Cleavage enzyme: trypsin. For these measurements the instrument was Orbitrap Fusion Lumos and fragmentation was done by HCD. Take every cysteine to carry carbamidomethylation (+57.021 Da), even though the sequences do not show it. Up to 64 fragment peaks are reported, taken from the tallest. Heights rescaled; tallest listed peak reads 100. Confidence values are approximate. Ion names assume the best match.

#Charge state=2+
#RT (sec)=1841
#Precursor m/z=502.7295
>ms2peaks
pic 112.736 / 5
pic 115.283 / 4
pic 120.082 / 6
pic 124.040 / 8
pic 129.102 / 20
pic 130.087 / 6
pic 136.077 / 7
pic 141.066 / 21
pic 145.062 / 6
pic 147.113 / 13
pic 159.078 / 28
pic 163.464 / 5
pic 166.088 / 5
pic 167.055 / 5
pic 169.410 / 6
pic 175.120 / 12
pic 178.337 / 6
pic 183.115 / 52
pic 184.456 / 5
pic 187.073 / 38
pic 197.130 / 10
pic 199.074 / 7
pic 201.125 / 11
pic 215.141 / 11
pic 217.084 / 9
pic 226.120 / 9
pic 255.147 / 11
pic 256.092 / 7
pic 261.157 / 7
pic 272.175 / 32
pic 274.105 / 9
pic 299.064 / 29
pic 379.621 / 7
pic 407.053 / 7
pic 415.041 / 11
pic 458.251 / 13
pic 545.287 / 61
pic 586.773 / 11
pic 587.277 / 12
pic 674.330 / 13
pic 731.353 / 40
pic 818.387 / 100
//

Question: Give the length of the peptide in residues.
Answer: 9 residues.

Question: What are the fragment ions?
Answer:
175.12: y1+
272.18: y2+
458.25: y3+
545.29: y4+
674.33: y5+
731.35: y6+
818.39: y7+
187.07: b2+
274.11: b3+
255.15: y2-NH3+
256.09: b3-H2O+
159.08: a2+
145.06: SG internal
199.07: ES-H2O internal
217.08: ES internal

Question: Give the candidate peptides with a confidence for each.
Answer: GESGQ(+0.98)SWPR, confident, 99%